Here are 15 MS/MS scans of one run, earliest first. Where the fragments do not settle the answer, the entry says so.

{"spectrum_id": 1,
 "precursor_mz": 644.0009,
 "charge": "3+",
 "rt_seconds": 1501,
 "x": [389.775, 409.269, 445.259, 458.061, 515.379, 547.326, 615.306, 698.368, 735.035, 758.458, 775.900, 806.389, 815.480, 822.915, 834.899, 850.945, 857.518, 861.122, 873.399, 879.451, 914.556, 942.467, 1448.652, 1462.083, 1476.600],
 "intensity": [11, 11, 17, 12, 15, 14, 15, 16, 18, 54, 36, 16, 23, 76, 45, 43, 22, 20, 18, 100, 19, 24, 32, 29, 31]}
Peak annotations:
| m/z | ion |
|---|---|
| 758.458 | y7 |
| 857.518 | y8 +V |
| 822.915 | y14^2 |
| 879.451 | y15^2 +L |
Top hit: ATLDNDEEK(cam)VGADIVKR
Reliability: unlikely
Other contenders: ATLDNDEEKVGAD(cam)IVKR, unlikely; ATLDNDE(cam)EKVGADIVKR, unlikely; ATLDNDEE(cam)KVGADIVKR, unlikely

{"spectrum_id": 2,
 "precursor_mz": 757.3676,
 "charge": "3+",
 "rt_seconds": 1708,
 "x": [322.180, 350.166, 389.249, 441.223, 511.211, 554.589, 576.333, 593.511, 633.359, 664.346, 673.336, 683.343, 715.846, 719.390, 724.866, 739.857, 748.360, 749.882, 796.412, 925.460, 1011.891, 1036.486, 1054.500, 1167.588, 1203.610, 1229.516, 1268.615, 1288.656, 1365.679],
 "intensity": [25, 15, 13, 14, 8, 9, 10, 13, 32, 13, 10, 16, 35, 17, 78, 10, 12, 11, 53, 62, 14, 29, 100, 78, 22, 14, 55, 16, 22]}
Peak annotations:
| m/z | ion |
|---|---|
| 576.333 | y5 |
| 633.359 | y6 +G |
| 796.412 | y7 +Y |
| 925.460 | y8 +E |
| 1054.500 | y9 +E |
| 1167.588 | y10 +L |
| 1268.615 | y11 +T |
| 1365.679 | y12 +P |
| 683.343 | y12^2 |
| 673.336 | b14^2 |
| 1036.486 | y9-H2O |
| 739.857 | y13-H2O^2 |
Top hit: VGGGSSSNKMPTLEEYGTNLTK
Reliability: probable
Error: -3.8 ppm; Backbone bonds with an ion: 8 of 21; Termini: one end was not made by the enzyme; Residues the ladder does not order: V1-M10, T18-K22

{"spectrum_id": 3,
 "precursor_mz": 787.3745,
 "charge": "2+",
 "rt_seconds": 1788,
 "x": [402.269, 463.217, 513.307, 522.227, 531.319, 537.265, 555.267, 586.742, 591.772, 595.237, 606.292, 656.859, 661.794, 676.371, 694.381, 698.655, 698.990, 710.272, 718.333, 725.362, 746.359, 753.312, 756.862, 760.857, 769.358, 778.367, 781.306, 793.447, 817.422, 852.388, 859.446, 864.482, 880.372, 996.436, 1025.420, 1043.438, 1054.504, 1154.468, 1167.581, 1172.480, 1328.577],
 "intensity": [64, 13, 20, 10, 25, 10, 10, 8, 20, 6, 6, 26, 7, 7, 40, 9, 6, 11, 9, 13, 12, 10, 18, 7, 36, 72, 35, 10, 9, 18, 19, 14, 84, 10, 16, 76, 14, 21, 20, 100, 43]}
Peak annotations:
| m/z | ion |
|---|---|
| 402.269 | y4 |
| 531.319 | y5 +E |
| 694.381 | y6 +Y |
| 793.447 | y7 +V |
| 864.482 | y8 +A |
| 710.272 | b7 |
| 781.306 | b8 +A |
| 880.372 | b9 +V |
| 1043.438 | b10 +Y |
| 1172.480 | b11 +E |
| 1328.577 | b13 +VG |
| 513.307 | y5-H2O |
| 676.371 | y6-H2O |
| 1025.420 | b10-H2O |
| 1154.468 | b11-H2O |
| 753.312 | a8 |
| 778.367 | precursor-H2O^2 |
| 463.217 | AVYE internal |
Top hit: NVGSNVDAVYEVGVK and an aluminium ion in place of three protons (+23.958 Da), position not fixed by the fragments
Reliability: possible

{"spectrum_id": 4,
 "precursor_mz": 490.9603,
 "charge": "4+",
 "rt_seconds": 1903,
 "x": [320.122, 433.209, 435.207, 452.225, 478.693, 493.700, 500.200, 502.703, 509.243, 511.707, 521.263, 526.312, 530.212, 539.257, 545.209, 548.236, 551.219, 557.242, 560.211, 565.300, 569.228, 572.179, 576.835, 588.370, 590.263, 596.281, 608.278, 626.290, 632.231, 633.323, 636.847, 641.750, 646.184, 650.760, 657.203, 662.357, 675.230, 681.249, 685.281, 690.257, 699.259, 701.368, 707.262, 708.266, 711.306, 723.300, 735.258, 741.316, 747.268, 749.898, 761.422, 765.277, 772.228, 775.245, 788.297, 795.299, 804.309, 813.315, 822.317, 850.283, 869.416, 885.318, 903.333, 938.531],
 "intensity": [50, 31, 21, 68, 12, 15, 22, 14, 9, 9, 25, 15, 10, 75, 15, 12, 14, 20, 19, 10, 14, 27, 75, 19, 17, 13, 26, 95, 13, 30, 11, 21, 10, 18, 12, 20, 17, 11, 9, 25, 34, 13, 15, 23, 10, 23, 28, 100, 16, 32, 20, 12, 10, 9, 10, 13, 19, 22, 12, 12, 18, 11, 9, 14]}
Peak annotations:
| m/z | ion |
|---|---|
| 452.225 | y3 +YNR |
| 539.257 | y4 +S |
| 626.290 | y5 +S |
| 741.316 | y6 +D |
| 869.416 | y7 +K |
| 435.207 | y7^2 |
| 511.707 | y8^2 +E(al) |
| 569.228 | y9^2 +D |
| 650.760 | y10^2 +Y |
| 708.266 | y11^2 +D |
| 822.317 | y13^2 +DL |
| 433.209 | b4 |
| 608.278 | y5-H2O |
| 723.300 | y6-H2O |
| 502.703 | y8-H2O^2 |
| 560.211 | y9-H2O^2 |
| 641.750 | y10-H2O^2 |
| 699.259 | y11-H2O^2 |
| 813.315 | y13-H2O^2 |
| 320.122 | GFD internal |
Top hit: IGFDLDYDEKDSSYNR plus an aluminium ion in place of three protons (+23.958 Da), site not determined
Reliability: probable

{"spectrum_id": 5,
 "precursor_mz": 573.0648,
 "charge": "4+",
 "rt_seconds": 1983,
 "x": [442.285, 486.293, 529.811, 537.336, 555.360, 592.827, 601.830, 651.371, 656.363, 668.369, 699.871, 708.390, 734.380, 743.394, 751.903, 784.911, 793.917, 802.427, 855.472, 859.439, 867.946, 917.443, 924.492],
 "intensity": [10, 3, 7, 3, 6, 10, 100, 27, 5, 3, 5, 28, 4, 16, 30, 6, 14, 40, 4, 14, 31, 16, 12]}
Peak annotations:
| m/z | ion |
|---|---|
| 486.293 | y8^2 |
| 529.811 | y9^2 +S |
| 601.830 | y11^2 +GS |
| 651.371 | y12^2 +V |
| 708.390 | y13^2 +N |
| 751.903 | y14^2 +S |
| 802.427 | y15^2 +T |
| 867.946 | y16^2 +M |
| 924.492 | y17^2 +I |
| 555.360 | b5 |
| 855.472 | y7-NH3 |
| 592.827 | y11-H2O^2 |
| 699.871 | y13-NH3^2 |
| 743.394 | y14-NH3^2 |
| 793.917 | y15-NH3^2 |
| 859.439 | y16-NH3^2 |
| 537.336 | b5-H2O |
| 668.369 | b6-H2O |
Top hit: NTLLIMTSNVGSSVIEK(cam)GGRR
Reliability: unlikely
Other contenders: NTLLIMTSNVGSSVIE(cam)KGGRR, unlikely

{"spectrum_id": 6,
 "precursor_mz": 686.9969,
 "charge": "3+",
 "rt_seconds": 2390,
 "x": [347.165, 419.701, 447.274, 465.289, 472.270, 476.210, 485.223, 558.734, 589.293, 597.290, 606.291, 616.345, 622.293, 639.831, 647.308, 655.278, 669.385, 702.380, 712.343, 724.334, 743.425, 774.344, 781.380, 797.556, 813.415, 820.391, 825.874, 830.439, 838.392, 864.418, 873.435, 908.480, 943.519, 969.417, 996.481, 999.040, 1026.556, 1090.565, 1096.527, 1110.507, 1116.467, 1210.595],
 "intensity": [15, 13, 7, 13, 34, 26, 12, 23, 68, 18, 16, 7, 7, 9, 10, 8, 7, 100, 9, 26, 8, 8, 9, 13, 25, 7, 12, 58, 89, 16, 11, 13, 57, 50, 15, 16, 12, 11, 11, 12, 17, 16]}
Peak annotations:
| m/z | ion |
|---|---|
| 347.165 | y3 +DGR |
| 476.210 | y4 +E |
| 589.293 | y5 +L |
| 702.380 | y6 +I |
| 830.439 | y7 +Q |
| 943.519 | y8 +L |
| 472.270 | y8^2 |
| 1090.565 | y9 +M(ox) |
| 724.334 | b6 |
| 838.392 | b7 +N |
| 419.701 | b7^2 |
| 969.417 | b8 +M |
| 485.223 | b8^2 |
| 1116.467 | b9 +M(ox) |
| 558.734 | b9^2 |
| 813.415 | y7-NH3 |
| 1026.556 | y9-CH4SO |
Top hit: AHPD(cam)VFNMM(ox)LQILEDGR
Reliability: unlikely
Other contenders: AH(cam)PDVFNMM(ox)LQILEDGR, unlikely; (cam)-AHPDVFNMM(ox)LQILEDGR, unlikely

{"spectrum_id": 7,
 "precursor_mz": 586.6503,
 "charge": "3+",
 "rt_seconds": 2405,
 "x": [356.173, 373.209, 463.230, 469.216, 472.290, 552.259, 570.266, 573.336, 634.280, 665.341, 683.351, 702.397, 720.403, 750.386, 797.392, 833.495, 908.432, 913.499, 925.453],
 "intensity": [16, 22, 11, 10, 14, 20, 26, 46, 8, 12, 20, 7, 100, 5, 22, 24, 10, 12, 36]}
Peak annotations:
| m/z | ion |
|---|---|
| 472.290 | y4 |
| 573.336 | y5 +T |
| 720.403 | y6 +F |
| 833.495 | y7 +L |
| 469.216 | b3 +HW(diox)I |
| 570.266 | b4 +T |
| 683.351 | b5 +I |
| 797.392 | b6 +N |
| 925.453 | b7 +Q |
| 463.230 | b7^2 |
| 702.397 | y6-H2O |
| 552.259 | b4-H2O |
| 665.341 | b5-H2O |
| 908.432 | b7-NH3 |
Top hit: HW(diox)ITINQLFTVPTR
Reliability: probable
Error: +1.7 ppm; Backbone bonds with an ion: 8 of 13; Residues the ladder does not order: H1-I3, V11-R14

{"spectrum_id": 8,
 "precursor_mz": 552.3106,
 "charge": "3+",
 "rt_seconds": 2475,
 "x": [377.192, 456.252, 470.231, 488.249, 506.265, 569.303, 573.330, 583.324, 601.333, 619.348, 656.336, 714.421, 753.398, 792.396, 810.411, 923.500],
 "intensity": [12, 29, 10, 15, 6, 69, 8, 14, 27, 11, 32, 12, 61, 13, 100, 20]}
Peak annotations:
| m/z | ion |
|---|---|
| 456.252 | y4 |
| 569.303 | y5 +P(ox) |
| 656.336 | y6 +S |
| 753.398 | y7 +P |
| 377.192 | y7^2 |
| 810.411 | y8 +G |
| 923.500 | y9 +I |
| 619.348 | b6 |
| 792.396 | y8-H2O |
| 601.333 | b6-H2O |
| 714.421 | b7-H2O |
Top hit: ISFLGTLIGPSP(ox)PSPR
Reliability: unlikely

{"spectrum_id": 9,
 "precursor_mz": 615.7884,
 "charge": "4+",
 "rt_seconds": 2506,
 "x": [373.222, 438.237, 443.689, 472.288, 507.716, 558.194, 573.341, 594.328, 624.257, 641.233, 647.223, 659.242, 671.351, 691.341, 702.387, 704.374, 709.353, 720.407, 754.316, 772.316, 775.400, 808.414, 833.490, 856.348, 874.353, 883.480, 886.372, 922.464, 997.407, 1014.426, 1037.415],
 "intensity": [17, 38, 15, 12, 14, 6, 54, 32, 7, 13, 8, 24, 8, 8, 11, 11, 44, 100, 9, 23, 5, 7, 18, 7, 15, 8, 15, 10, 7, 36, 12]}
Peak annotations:
| m/z | ion |
|---|---|
| 438.237 | y4 |
| 594.328 | y6 +GV |
| 709.353 | y7 +D |
| 808.414 | y8 +V |
| 922.464 | y9 +N |
| 647.223 | b6 |
| 874.353 | b8 +LN |
| 1037.415 | b9 +Y |
| 691.341 | y7-H2O |
| 856.348 | b8-H2O |
Top hit: SYSVADLNYPSFAVNVDGVGAYK + an aluminium ion in place of three protons (+23.958 Da) (site open)
Reliability: possible

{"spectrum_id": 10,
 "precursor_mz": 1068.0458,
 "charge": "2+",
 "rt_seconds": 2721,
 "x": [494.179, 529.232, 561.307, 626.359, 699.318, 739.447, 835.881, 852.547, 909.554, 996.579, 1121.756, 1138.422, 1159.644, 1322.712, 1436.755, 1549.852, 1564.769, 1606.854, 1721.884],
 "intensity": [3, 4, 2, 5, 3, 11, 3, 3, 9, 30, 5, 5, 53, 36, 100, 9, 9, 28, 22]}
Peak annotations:
| m/z | ion |
|---|---|
| 626.359 | y6 |
| 739.447 | y7 +I |
| 909.554 | y9 +GL |
| 996.579 | y10 +S |
| 1159.644 | y11 +Y |
| 1322.712 | y12 +Y |
| 1436.755 | y13 +N |
| 1549.852 | y14 +I |
| 1606.854 | y15 +G |
| 1721.884 | y16 +D |
| 529.232 | b5 |
Top hit: GINEDGINYYSGLID(-h2o)GLIAR
Reliability: likely

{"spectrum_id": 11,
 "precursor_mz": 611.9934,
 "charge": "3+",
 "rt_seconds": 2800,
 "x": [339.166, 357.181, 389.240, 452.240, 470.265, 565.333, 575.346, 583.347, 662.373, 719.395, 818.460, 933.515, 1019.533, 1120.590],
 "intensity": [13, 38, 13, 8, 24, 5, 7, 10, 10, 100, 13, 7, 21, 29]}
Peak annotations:
| m/z | ion |
|---|---|
| 389.240 | y3 +IEK |
| 575.346 | y5 +SV |
| 662.373 | y6 +S |
| 719.395 | y7 +G |
| 818.460 | y8 +V |
| 1019.533 | y10 +SN |
| 1120.590 | y11 +T |
| 357.181 | b3 +(fo)-NTL |
| 470.265 | b4 +L |
| 583.347 | b5 +I |
| 339.166 | b3-H2O |
| 565.333 | b5-H2O |
Top hit: (fo)-NTLLIMTSNVGSSVIEK
Reliability: probable
Error: +1.6 ppm; Backbone bonds with an ion: 10 of 16; Residues the ladder does not order: N1-L3, S8-N9, S13-V14, I15-K17

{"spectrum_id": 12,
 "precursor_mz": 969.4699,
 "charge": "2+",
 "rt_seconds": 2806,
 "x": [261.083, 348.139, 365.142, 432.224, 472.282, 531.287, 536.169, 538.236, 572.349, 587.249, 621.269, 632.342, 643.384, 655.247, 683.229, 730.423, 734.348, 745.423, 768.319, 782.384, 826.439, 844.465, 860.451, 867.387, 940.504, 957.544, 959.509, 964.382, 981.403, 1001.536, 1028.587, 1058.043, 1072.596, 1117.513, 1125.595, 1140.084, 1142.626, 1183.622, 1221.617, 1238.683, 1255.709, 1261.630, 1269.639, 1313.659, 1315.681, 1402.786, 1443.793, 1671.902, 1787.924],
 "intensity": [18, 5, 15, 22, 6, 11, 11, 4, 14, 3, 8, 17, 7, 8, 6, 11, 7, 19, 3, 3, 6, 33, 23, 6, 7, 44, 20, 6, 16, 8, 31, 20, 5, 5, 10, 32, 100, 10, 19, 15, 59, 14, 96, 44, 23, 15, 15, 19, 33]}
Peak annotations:
| m/z | ion |
|---|---|
| 572.349 | y5 |
| 643.384 | y6 +A |
| 730.423 | y7 +S |
| 844.465 | y8 +N |
| 957.544 | y9 +L |
| 1028.587 | y10 +A |
| 1142.626 | y11 +N |
| 1255.709 | y12 +L |
| 1402.786 | y13 +F |
| 536.169 | b4 |
| 683.229 | b5 +F |
| 981.403 | b8 +LNA |
| 826.439 | y8-H2O |
| 940.504 | y9-NH3 |
| 1125.595 | y11-NH3 |
| 1238.683 | y12-NH3 |
| 964.382 | b8-NH3 |
Top hit: SDDW(diox)FLNALNSAGLLNR
Reliability: probable
Error: -1.4 ppm; Backbone bonds with an ion: 9 of 16; Residues the ladder does not order: S1-W4, G13-R17

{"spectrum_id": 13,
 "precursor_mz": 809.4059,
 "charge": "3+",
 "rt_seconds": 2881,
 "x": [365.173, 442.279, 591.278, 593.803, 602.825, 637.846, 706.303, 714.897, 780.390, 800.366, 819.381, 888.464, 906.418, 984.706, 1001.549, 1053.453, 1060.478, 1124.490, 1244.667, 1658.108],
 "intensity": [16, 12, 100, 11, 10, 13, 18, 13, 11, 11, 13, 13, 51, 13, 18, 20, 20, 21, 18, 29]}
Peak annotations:
| m/z | ion |
|---|---|
| 591.278 | y4 |
| 706.303 | y5 +D |
| 819.381 | y6 +I |
| 906.418 | y7 +S |
| 1053.453 | y8 +M(ox) |
| 1124.490 | y9 +A |
| 593.803 | b10-NH3^2 |
Top hit: VPFLDKEFLNVAM(ox)SIDPEW(diox)K
Reliability: possible

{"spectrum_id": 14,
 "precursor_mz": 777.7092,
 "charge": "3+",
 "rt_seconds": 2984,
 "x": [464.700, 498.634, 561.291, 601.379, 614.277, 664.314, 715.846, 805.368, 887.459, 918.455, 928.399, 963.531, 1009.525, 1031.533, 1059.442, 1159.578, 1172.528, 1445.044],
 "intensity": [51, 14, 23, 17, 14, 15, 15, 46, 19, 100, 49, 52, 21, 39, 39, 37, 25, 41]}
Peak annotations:
| m/z | ion |
|---|---|
| 561.291 | y5 |
| 805.368 | y7 +ED |
| 918.455 | y8 +L |
| 1031.533 | y9 +I |
| 1159.578 | y10 +Q |
| 928.399 | b8 |
| 464.700 | b8^2 |
| 1059.442 | b9 +M |
| 1172.528 | b10 +L |
Top hit: AHPDVFNM(ox)MLQILEDGRLTD
Reliability: likely
Other contenders: AHP(ox)DVFNMMLQILEDGRLTD, unlikely

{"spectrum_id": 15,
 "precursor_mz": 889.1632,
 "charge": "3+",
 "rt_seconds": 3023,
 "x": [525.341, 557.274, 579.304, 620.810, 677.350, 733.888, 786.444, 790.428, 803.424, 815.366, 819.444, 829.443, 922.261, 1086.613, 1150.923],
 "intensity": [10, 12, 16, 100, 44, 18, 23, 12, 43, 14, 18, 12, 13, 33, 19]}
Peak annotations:
| m/z | ion |
|---|---|
| 803.424 | y9 |
| 1086.613 | y12 +GLI |
| 579.304 | b5 |
| 620.810 | b11^2 |
| 677.350 | b12^2 +I |
| 733.888 | b13^2 +L |
| 790.428 | b14^2 +L |
Top hit: RLGHN(deam)FVGTEQILLGLIGEGTGIAAK
Reliability: possible

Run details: organism=Arabidopsis thaliana. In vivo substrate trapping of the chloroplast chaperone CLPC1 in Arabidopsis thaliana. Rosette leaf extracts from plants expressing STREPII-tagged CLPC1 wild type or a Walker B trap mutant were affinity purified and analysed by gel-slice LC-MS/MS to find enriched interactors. Sample conditions: material: rosette leaf, StrepTactin affinity eluate. Peptides were generated by digestion with trypsin. The instrument used was Q Exactive.